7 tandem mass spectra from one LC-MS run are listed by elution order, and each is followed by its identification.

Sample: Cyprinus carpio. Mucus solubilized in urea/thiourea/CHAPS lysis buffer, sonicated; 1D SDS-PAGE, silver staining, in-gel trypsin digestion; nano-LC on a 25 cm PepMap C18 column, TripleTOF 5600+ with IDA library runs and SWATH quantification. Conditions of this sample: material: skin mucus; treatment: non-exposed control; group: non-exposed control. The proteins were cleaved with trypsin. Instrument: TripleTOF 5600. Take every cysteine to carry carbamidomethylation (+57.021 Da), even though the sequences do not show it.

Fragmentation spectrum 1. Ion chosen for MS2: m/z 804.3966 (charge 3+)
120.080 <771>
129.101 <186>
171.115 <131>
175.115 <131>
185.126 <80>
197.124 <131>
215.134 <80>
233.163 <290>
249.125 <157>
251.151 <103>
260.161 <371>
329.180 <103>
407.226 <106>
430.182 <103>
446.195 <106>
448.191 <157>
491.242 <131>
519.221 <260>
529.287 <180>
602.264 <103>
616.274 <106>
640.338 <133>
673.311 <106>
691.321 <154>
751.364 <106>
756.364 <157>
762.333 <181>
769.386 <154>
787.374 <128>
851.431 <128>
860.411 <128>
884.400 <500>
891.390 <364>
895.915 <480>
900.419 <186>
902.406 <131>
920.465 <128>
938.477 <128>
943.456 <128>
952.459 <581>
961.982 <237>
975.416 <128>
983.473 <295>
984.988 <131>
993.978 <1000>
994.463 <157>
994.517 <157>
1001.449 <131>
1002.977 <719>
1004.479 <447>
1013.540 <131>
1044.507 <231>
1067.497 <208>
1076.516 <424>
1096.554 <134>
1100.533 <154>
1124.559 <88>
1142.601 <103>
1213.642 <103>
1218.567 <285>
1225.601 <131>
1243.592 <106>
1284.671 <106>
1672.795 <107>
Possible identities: {"GKM[+15.9949]DATAAELVDERDTALTFLGA": "99%"}
Mass error: -0.3 ppm
Precursor neutral mass: 2410.168 Da
Matched peaks:
120.080 <771> = F immonium
129.101 <186> = ?
171.115 <131> = ?
175.115 <131> = ?
185.126 <80> = ?
197.124 <131> = ?
215.134 <80> = ?
233.163 <290> = ?
249.125 <157> = int TF
251.151 <103> = ?
260.161 <371> = y3
329.180 <103> = ?
407.226 <106> = y4
430.182 <103> = b4-H2O
446.195 <106> = b9^2
448.191 <157> = b4
491.242 <131> = ?
519.221 <260> = b5
529.287 <180> = ?
602.264 <103> = b6-H2O
616.274 <106> = ?
640.338 <133> = ?
673.311 <106> = ?
691.321 <154> = b7
751.364 <106> = ?
756.364 <157> = ?
762.333 <181> = b8
769.386 <154> = ?
787.374 <128> = ?
851.431 <128> = ?
860.411 <128> = b16^2
884.400 <500> = ?
891.390 <364> = b9
895.915 <480> = b17^2
900.419 <186> = ?
902.406 <131> = ?
920.465 <128> = ?
938.477 <128> = y18-NH3^2
943.456 <128> = b18-H2O^2
952.459 <581> = b18^2
961.982 <237> = ?
975.416 <128> = ?
983.473 <295> = ?
984.988 <131> = ?
993.978 <1000> = b19-H2O^2
994.463 <157> = b19-NH3^2
994.517 <157> = ?
1001.449 <131> = ?
1002.977 <719> = b19^2
1004.479 <447> = b10
1013.540 <131> = ?
1044.507 <231> = ?
1067.497 <208> = b20-H2O^2
1076.516 <424> = b20^2
1096.554 <134> = ?
1100.533 <154> = ?
1124.559 <88> = b21-NH3^2
1142.601 <103> = ?
1213.642 <103> = ?
1218.567 <285> = b12
1225.601 <131> = ?
1243.592 <106> = ?
1284.671 <106> = ?
1672.795 <107> = ?

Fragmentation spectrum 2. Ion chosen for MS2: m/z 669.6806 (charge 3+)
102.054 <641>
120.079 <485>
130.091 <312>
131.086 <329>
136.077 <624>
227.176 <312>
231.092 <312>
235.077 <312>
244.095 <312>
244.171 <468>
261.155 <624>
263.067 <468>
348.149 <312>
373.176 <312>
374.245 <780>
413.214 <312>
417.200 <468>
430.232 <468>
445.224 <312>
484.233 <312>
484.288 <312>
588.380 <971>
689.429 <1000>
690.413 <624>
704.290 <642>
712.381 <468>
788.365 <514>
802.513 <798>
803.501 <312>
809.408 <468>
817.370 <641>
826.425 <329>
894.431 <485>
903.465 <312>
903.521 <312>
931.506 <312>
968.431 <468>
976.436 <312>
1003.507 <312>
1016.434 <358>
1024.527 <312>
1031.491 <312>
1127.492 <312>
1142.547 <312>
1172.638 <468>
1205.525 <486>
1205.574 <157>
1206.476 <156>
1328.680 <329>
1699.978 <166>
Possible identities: {"LAGADM[+15.9949]EISATELTTILNK": "90%"}
Mass error: -2.1 ppm
Precursor neutral mass: 2006.020 Da
Matched peaks:
102.054 <641> = E immonium
120.079 <485> = ?
130.091 <312> = ?
131.086 <329> = ?
136.077 <624> = ?
227.176 <312> = ?
231.092 <312> = ?
235.077 <312> = ?
244.095 <312> = int GAD
244.171 <468> = ?
261.155 <624> = y2
263.067 <468> = ?
348.149 <312> = ?
373.176 <312> = ?
374.245 <780> = y3
413.214 <312> = ?
417.200 <468> = ?
430.232 <468> = ?
445.224 <312> = ?
484.233 <312> = ?
484.288 <312> = ?
588.380 <971> = y5
689.429 <1000> = y6
690.413 <624> = ?
704.290 <642> = b7
712.381 <468> = ?
788.365 <514> = ?
802.513 <798> = y7
803.501 <312> = ?
809.408 <468> = ?
817.370 <641> = b8
826.425 <329> = ?
894.431 <485> = ?
903.465 <312> = ?
903.521 <312> = ?
931.506 <312> = ?
968.431 <468> = ?
976.436 <312> = ?
1003.507 <312> = ?
1016.434 <358> = ?
1024.527 <312> = ?
1031.491 <312> = ?
1127.492 <312> = ?
1142.547 <312> = ?
1172.638 <468> = y11-H2O
1205.525 <486> = b12
1205.574 <157> = ?
1206.476 <156> = ?
1328.680 <329> = ?
1699.978 <166> = ?

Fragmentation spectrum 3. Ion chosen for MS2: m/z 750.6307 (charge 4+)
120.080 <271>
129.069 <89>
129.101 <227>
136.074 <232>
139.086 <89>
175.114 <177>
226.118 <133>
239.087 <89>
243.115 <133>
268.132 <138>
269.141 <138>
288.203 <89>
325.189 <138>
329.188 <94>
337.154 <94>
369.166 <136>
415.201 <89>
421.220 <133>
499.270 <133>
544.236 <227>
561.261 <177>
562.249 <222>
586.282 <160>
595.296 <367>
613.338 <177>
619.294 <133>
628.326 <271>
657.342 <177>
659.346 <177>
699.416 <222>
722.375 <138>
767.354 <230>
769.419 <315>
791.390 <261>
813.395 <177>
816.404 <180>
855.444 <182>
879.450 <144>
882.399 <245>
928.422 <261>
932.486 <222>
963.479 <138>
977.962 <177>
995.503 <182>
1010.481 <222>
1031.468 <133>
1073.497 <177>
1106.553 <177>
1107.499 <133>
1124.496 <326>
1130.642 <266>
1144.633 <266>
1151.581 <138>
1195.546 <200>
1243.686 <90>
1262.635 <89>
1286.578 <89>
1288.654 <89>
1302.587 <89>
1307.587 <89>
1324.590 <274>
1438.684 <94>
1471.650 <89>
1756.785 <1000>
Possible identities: {"FKLPPGEYLVVPSTFEANKDGDFCLR": "99%"}
Mass error: +1.3 ppm
Precursor neutral mass: 2998.494 Da
Matched peaks:
120.080 <271> = F immonium
129.069 <89> = ?
129.101 <227> = ?
136.074 <232> = Y immonium
139.086 <89> = ?
175.114 <177> = ?
226.118 <133> = ?
239.087 <89> = ?
243.115 <133> = ?
268.132 <138> = ?
269.141 <138> = ?
288.203 <89> = y2
325.189 <138> = ?
329.188 <94> = ?
337.154 <94> = ?
369.166 <136> = ?
415.201 <89> = ?
421.220 <133> = ?
499.270 <133> = ?
544.236 <227> = int PPGEY
561.261 <177> = ?
562.249 <222> = int PSTFE
586.282 <160> = y15^3
595.296 <367> = y4
613.338 <177> = b11-H2O^2
619.294 <133> = y16^3
628.326 <271> = ?
657.342 <177> = ?
659.346 <177> = ?
699.416 <222> = ?
722.375 <138> = ?
767.354 <230> = y6
769.419 <315> = b7
791.390 <261> = ?
813.395 <177> = ?
816.404 <180> = ?
855.444 <182> = ?
879.450 <144> = ?
882.399 <245> = ?
928.422 <261> = y16^2
932.486 <222> = b8
963.479 <138> = ?
977.962 <177> = y17^2
995.503 <182> = b18^2
1010.481 <222> = y8
1031.468 <133> = ?
1073.497 <177> = ?
1106.553 <177> = ?
1107.499 <133> = y9-NH3
1124.496 <326> = y9
1130.642 <266> = ?
1144.633 <266> = b10
1151.581 <138> = ?
1195.546 <200> = y10
1243.686 <90> = b11
1262.635 <89> = ?
1286.578 <89> = ?
1288.654 <89> = ?
1302.587 <89> = ?
1307.587 <89> = y11-NH3
1324.590 <274> = y11
1438.684 <94> = ?
1471.650 <89> = y12
1756.785 <1000> = y15

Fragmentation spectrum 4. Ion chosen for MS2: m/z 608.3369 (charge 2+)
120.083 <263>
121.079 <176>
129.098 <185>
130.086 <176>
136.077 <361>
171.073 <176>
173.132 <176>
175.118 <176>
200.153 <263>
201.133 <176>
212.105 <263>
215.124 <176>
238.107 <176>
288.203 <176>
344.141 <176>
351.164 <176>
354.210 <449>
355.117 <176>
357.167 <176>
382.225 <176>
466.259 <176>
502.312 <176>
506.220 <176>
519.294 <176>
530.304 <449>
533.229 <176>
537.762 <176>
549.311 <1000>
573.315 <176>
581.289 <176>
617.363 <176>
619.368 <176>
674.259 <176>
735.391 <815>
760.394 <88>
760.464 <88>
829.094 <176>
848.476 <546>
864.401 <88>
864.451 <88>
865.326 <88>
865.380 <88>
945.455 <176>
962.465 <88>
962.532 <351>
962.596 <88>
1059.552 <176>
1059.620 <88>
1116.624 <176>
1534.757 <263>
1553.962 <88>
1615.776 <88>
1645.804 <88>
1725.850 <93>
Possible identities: {"VGPNLWGLFGR": "99%"}
Mass error: +2.6 ppm
Precursor neutral mass: 1214.659 Da
Matched peaks:
120.083 <263> = F immonium
121.079 <176> = ?
129.098 <185> = ?
130.086 <176> = ?
136.077 <361> = ?
171.073 <176> = ?
173.132 <176> = ?
175.118 <176> = y1
200.153 <263> = ?
201.133 <176> = ?
212.105 <263> = ?
215.124 <176> = ?
238.107 <176> = ?
288.203 <176> = ?
344.141 <176> = ?
351.164 <176> = b4-NH3
354.210 <449> = ?
355.117 <176> = ?
357.167 <176> = ?
382.225 <176> = ?
466.259 <176> = ?
502.312 <176> = ?
506.220 <176> = ?
519.294 <176> = ?
530.304 <449> = ?
533.229 <176> = ?
537.762 <176> = ?
549.311 <1000> = y5
573.315 <176> = ?
581.289 <176> = ?
617.363 <176> = ?
619.368 <176> = ?
674.259 <176> = ?
735.391 <815> = y6
760.394 <88> = ?
760.464 <88> = ?
829.094 <176> = ?
848.476 <546> = y7
864.401 <88> = ?
864.451 <88> = ?
865.326 <88> = ?
865.380 <88> = ?
945.455 <176> = ?
962.465 <88> = ?
962.532 <351> = y8
962.596 <88> = ?
1059.552 <176> = y9
1059.620 <88> = ?
1116.624 <176> = ?
1534.757 <263> = ?
1553.962 <88> = ?
1615.776 <88> = ?
1645.804 <88> = ?
1725.850 <93> = ?

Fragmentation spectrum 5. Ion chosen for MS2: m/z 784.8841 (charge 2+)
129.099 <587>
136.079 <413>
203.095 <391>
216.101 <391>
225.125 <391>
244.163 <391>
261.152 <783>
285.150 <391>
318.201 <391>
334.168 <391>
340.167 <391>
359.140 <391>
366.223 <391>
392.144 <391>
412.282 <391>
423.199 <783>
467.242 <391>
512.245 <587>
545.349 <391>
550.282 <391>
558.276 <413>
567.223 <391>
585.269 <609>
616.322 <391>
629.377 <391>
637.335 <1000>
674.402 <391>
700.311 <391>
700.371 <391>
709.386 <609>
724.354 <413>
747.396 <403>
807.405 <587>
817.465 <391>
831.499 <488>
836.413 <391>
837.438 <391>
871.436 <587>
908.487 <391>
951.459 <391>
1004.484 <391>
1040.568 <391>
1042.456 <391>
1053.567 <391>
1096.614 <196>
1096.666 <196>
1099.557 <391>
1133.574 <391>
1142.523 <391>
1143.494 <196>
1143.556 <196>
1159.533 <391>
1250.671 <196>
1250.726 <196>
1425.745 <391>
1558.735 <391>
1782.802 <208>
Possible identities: {"[-17.0265]-QISASDLFSSAAFGGK": "90%"}
Mass error: +1.2 ppm
Precursor neutral mass: 1567.754 Da
Matched peaks:
129.099 <587> = ?
136.079 <413> = ?
203.095 <391> = ?
216.101 <391> = ?
225.125 <391> = b2
244.163 <391> = ?
261.152 <783> = y3
285.150 <391> = ?
318.201 <391> = ?
334.168 <391> = ?
340.167 <391> = ?
359.140 <391> = ?
366.223 <391> = ?
392.144 <391> = ?
412.282 <391> = ?
423.199 <783> = ?
467.242 <391> = ?
512.245 <587> = ?
545.349 <391> = ?
550.282 <391> = y11^2
558.276 <413> = ?
567.223 <391> = ?
585.269 <609> = y12-NH3^2
616.322 <391> = ?
629.377 <391> = ?
637.335 <1000> = y7
674.402 <391> = ?
700.311 <391> = ?
700.371 <391> = ?
709.386 <609> = ?
724.354 <413> = y8
747.396 <403> = ?
807.405 <587> = ?
817.465 <391> = ?
831.499 <488> = ?
836.413 <391> = ?
837.438 <391> = ?
871.436 <587> = y9
908.487 <391> = ?
951.459 <391> = ?
1004.484 <391> = ?
1040.568 <391> = ?
1042.456 <391> = ?
1053.567 <391> = ?
1096.614 <196> = ?
1096.666 <196> = ?
1099.557 <391> = y11
1133.574 <391> = ?
1142.523 <391> = ?
1143.494 <196> = ?
1143.556 <196> = b12-H2O
1159.533 <391> = ?
1250.671 <196> = ?
1250.726 <196> = ?
1425.745 <391> = ?
1558.735 <391> = ?
1782.802 <208> = ?

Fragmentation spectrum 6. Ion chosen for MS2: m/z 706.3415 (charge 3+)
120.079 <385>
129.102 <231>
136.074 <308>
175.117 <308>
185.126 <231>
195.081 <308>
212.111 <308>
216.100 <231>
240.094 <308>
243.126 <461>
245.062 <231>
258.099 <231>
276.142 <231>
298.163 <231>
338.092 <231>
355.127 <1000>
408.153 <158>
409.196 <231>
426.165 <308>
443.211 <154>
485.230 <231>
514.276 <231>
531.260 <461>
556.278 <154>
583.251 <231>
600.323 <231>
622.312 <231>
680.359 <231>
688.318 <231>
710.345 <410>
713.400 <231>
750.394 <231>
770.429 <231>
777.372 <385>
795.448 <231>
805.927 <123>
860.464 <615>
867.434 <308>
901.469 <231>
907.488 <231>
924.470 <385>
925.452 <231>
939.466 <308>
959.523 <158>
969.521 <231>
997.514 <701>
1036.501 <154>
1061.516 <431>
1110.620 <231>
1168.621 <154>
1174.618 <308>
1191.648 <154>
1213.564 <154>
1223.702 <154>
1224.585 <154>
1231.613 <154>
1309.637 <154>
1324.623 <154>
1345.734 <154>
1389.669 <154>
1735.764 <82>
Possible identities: {"[-17.0265]-QQDAQEFLLHFINM[+15.9949]VER": "90%"}
Mass error: -1.0 ppm
Precursor neutral mass: 2116.003 Da
Matched peaks:
120.079 <385> = F immonium
129.102 <231> = ?
136.074 <308> = ?
175.117 <308> = y1
185.126 <231> = ?
195.081 <308> = ?
212.111 <308> = ?
216.100 <231> = ?
240.094 <308> = b2
243.126 <461> = ?
245.062 <231> = ?
258.099 <231> = ?
276.142 <231> = ?
298.163 <231> = ?
338.092 <231> = b3-NH3
355.127 <1000> = b3
408.153 <158> = b4-H2O
409.196 <231> = ?
426.165 <308> = b4
443.211 <154> = ?
485.230 <231> = ?
514.276 <231> = ?
531.260 <461> = y8^2
556.278 <154> = ?
583.251 <231> = ?
600.323 <231> = ?
622.312 <231> = ?
680.359 <231> = ?
688.318 <231> = ?
710.345 <410> = ?
713.400 <231> = y6-CH4SO
750.394 <231> = ?
770.429 <231> = ?
777.372 <385> = ?
795.448 <231> = ?
805.927 <123> = ?
860.464 <615> = y7-CH4SO
867.434 <308> = ?
901.469 <231> = ?
907.488 <231> = ?
924.470 <385> = y7
925.452 <231> = ?
939.466 <308> = y15^2
959.523 <158> = ?
969.521 <231> = ?
997.514 <701> = ?
1036.501 <154> = ?
1061.516 <431> = y8
1110.620 <231> = ?
1168.621 <154> = ?
1174.618 <308> = y9
1191.648 <154> = ?
1213.564 <154> = ?
1223.702 <154> = ?
1224.585 <154> = ?
1231.613 <154> = ?
1309.637 <154> = ?
1324.623 <154> = ?
1345.734 <154> = ?
1389.669 <154> = ?
1735.764 <82> = ?

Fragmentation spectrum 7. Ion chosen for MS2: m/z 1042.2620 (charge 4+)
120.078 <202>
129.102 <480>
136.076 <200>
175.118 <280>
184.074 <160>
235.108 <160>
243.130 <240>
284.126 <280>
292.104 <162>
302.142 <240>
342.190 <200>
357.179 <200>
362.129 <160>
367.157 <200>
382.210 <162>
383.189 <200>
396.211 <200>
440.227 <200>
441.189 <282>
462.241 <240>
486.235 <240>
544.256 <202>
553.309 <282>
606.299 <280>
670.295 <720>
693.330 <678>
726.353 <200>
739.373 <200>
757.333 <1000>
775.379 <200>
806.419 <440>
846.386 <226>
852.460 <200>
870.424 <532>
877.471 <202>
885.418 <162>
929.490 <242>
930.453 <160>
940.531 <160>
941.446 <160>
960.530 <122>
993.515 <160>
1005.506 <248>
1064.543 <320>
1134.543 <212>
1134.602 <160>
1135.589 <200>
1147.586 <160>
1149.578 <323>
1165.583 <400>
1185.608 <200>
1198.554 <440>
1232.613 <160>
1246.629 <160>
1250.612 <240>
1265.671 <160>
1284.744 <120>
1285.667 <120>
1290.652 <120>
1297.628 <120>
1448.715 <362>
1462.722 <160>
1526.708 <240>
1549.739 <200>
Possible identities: {"ADIPADRLPDTPADTYISITAEEIAQTVEQAISGSFM[+15.9949]GR": "90%"}
Mass error: +0.7 ppm
Precursor neutral mass: 4165.019 Da
Matched peaks:
120.078 <202> = F immonium
129.102 <480> = ?
136.076 <200> = Y immonium
175.118 <280> = y1
184.074 <160> = ?
235.108 <160> = ?
243.130 <240> = ?
284.126 <280> = int PAD
292.104 <162> = ?
302.142 <240> = ?
342.190 <200> = ?
357.179 <200> = int VEQ
362.129 <160> = ?
367.157 <200> = ?
382.210 <162> = ?
383.189 <200> = ?
396.211 <200> = ?
440.227 <200> = int PADR
441.189 <282> = ?
462.241 <240> = ?
486.235 <240> = ?
544.256 <202> = ?
553.309 <282> = int PADRL
606.299 <280> = y6-CH4SO
670.295 <720> = y6
693.330 <678> = y7-CH4SO
726.353 <200> = ?
739.373 <200> = b7
757.333 <1000> = y7
775.379 <200> = b15^2
806.419 <440> = y8-CH4SO
846.386 <226> = ?
852.460 <200> = b8
870.424 <532> = y8
877.471 <202> = ?
885.418 <162> = ?
929.490 <242> = ?
930.453 <160> = ?
940.531 <160> = ?
941.446 <160> = y9
960.530 <122> = ?
993.515 <160> = ?
1005.506 <248> = y10-CH4SO
1064.543 <320> = b10
1134.543 <212> = ?
1134.602 <160> = ?
1135.589 <200> = ?
1147.586 <160> = b11-H2O
1149.578 <323> = ?
1165.583 <400> = b11
1185.608 <200> = ?
1198.554 <440> = y11
1232.613 <160> = ?
1246.629 <160> = ?
1250.612 <240> = ?
1265.671 <160> = ?
1284.744 <120> = ?
1285.667 <120> = ?
1290.652 <120> = ?
1297.628 <120> = y12
1448.715 <362> = b14
1462.722 <160> = y14-CH4SO
1526.708 <240> = y14
1549.739 <200> = b15